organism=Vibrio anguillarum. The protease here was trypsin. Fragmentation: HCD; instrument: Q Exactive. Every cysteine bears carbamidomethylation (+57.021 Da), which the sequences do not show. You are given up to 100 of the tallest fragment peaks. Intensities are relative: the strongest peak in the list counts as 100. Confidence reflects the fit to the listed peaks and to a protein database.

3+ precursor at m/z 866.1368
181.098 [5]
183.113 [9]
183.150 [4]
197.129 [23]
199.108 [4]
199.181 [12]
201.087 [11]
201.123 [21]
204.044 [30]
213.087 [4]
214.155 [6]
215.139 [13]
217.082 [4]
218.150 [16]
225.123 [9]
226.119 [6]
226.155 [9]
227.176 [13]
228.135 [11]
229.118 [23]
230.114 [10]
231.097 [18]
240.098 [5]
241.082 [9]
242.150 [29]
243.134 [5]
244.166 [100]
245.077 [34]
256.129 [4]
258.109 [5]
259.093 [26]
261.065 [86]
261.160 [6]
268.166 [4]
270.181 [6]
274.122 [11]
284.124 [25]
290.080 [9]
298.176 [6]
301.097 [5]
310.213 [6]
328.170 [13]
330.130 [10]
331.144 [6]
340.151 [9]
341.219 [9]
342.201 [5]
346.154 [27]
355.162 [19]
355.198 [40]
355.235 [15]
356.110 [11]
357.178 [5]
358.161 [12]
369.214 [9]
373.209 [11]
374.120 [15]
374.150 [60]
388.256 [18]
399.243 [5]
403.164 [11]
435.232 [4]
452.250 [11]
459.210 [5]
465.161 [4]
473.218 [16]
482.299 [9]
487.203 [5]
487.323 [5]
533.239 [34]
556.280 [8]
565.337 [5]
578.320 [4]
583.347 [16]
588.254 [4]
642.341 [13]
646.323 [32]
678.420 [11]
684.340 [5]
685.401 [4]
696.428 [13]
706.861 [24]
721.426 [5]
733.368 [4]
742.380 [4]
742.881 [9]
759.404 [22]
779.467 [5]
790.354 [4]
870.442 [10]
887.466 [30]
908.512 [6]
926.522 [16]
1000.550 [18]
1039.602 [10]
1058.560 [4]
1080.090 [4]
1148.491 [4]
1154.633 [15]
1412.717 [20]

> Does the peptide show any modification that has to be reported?
No, there is none to report.

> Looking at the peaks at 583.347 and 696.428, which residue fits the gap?
The peaks are 113.081 apart, matching leucine or isoleucine (L/I) with residue mass 113.084.

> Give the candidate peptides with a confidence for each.
LPVTATLTELDEEALIQILCEPK
Match probability: 98%

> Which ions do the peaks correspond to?
244.166 is y2, 373.209 is y3, 533.239 is y4, 646.323 is y5, 759.404 is y6, 887.466 is y7, 1000.550 is y8, 310.213 is b3, 482.299 is b5, 583.347 is b6, 696.428 is b7, 926.522 is b9, 1039.602 is b10, 1154.633 is b11, 1412.717 is b13, 226.155 is y2-18, 355.198 is y3-18, 742.380 is y6-17, 870.442 is y7-17, 435.232 is y7-18^2+, 565.337 is b6-18, 678.420 is b7-18, 779.467 is b8-18, 908.512 is b9-18, 183.150 is a2, 298.176 is internal PVT, 330.130 is internal EEA, 340.151 is internal ELD-18, 355.235 is internal LIQ, 356.110 is internal DEE-18, 358.161 is internal ELD, 369.214 is internal PVTA, 374.120 is internal DEE, 403.164 is internal LCE, 459.210 is internal TELD, 487.203 is internal ELDE